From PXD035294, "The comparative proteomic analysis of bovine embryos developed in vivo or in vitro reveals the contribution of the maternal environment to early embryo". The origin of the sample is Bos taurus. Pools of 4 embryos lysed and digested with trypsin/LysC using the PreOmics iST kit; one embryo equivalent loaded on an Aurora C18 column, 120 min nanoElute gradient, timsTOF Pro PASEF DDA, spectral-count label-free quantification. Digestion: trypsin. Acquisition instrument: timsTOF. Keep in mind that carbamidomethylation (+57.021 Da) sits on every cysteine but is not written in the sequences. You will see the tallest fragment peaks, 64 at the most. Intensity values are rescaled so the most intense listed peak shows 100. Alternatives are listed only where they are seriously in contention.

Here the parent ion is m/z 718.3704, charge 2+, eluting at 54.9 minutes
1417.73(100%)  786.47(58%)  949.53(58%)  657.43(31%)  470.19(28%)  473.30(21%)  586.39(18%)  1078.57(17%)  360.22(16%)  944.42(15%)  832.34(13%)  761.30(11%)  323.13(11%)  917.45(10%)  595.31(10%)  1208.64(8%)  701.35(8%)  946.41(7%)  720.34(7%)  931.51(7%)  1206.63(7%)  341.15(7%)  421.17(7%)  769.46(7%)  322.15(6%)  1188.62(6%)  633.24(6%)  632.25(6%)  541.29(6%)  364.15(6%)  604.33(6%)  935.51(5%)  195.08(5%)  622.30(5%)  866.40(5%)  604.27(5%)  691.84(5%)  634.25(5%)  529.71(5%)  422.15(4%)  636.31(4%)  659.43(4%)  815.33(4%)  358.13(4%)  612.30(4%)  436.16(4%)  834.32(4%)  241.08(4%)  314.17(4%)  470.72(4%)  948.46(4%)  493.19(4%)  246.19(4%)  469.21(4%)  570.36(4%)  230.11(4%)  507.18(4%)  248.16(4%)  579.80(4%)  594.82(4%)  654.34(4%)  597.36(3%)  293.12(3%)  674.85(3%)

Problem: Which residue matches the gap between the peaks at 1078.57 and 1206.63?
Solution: Gap: 128.06 | Match: glutamine (Q) | Residue mass: 128.06

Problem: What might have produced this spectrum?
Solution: QTQEYEALLNVK
Estimated confidence: very strong, 99%

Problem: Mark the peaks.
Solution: 230.11 is b2+, 314.17 is int EAL, 341.15 is b3-NH3+, 360.22 is y3+, 364.15 is int YEA, 422.15 is int EYE, 469.21 is b4-H2O+, 470.19 is b4-NH3+, 473.30 is y4+, 493.19 is int EYEA, 586.39 is y5+, 633.24 is b5-NH3+, 654.34 is y11++, 657.43 is y6+, 761.30 is b6-H2O+, 786.47 is y7+, 832.34 is b7-H2O+, 931.51 is y8-H2O+, 946.41 is b8-NH3+, 949.53 is y8+, 1078.57 is y9+, 1188.62 is y10-H2O+, 1206.63 is y10+

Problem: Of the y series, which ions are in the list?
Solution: y3, y4, y5, y6, y7, y8, y9, y10 and y11.

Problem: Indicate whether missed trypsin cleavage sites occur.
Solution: No missed sites.

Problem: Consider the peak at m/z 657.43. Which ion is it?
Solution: m/z 657.43 is due to y6+, that is, the last 6 residues (ALLNVK), charge 1+.

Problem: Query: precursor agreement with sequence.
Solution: Error -6.4 ppm vs. calculated m/z 718.3750.